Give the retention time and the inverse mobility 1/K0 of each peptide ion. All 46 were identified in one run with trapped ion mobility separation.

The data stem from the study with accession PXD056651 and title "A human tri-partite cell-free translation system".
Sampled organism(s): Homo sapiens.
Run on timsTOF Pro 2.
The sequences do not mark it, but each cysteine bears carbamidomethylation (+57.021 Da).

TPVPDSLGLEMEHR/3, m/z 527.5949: 60.3 min, 1/K0 0.818
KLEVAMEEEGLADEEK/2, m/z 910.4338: 51.7 min, 1/K0 1.101
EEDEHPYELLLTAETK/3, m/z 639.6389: 72.9 min, 1/K0 0.827
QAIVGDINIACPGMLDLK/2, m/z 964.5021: 98.0 min, 1/K0 1.169
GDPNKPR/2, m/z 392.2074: 2.1 min, 1/K0 0.742
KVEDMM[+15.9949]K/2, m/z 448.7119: 8.8 min, 1/K0 0.752
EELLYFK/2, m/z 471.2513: 65.0 min, 1/K0 0.815
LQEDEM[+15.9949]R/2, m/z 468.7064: 9.4 min, 1/K0 0.789
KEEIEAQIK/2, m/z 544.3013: 20.6 min, 1/K0 0.856
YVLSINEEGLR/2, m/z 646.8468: 66.7 min, 1/K0 0.957
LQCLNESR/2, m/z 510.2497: 19.1 min, 1/K0 0.836
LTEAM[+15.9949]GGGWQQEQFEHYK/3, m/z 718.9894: 48.8 min, 1/K0 0.923
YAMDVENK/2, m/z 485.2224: 25.1 min, 1/K0 0.814
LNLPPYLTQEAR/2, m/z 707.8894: 76.1 min, 1/K0 1.005
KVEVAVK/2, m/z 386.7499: 13.3 min, 1/K0 0.722
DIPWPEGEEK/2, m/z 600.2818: 59.6 min, 1/K0 0.894
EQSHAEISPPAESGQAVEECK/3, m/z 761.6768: 35.1 min, 1/K0 0.898
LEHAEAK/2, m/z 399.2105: 7.0 min, 1/K0 0.739
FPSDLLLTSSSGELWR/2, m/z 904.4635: 101.5 min, 1/K0 1.117
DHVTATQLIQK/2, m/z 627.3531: 35.3 min, 1/K0 0.933
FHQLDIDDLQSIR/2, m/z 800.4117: 71.5 min, 1/K0 1.055
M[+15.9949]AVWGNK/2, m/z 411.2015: 21.0 min, 1/K0 0.719
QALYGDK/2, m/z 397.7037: 15.8 min, 1/K0 0.729
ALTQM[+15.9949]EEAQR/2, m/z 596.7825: 14.1 min, 1/K0 0.876
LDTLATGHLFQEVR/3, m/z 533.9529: 69.0 min, 1/K0 0.821
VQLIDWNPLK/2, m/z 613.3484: 90.3 min, 1/K0 0.907
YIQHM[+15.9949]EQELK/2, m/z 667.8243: 16.0 min, 1/K0 0.960
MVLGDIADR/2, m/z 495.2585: 55.4 min, 1/K0 0.846
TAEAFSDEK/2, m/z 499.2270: 17.0 min, 1/K0 0.822
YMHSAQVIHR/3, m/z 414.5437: 15.8 min, 1/K0 0.742
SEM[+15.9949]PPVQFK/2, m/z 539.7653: 39.3 min, 1/K0 0.847
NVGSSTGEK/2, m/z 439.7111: 7.8 min, 1/K0 0.751
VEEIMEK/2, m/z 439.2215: 23.2 min, 1/K0 0.772
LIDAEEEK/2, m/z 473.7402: 20.0 min, 1/K0 0.825
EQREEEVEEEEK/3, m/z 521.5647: 12.0 min, 1/K0 0.783
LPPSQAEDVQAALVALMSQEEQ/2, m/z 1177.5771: 105.2 min, 1/K0 1.274
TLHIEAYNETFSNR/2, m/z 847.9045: 52.9 min, 1/K0 1.042
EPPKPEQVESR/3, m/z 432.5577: 15.4 min, 1/K0 0.751
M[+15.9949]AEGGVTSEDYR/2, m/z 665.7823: 20.3 min, 1/K0 0.924
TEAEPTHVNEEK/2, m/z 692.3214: 10.8 min, 1/K0 0.931
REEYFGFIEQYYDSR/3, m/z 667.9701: 82.3 min, 1/K0 0.863
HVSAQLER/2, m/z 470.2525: 12.5 min, 1/K0 0.821
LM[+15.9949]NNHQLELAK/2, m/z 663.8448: 25.7 min, 1/K0 0.987
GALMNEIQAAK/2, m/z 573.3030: 48.8 min, 1/K0 0.902
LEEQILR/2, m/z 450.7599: 40.2 min, 1/K0 0.791
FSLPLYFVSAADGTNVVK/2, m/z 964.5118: 104.4 min, 1/K0 1.184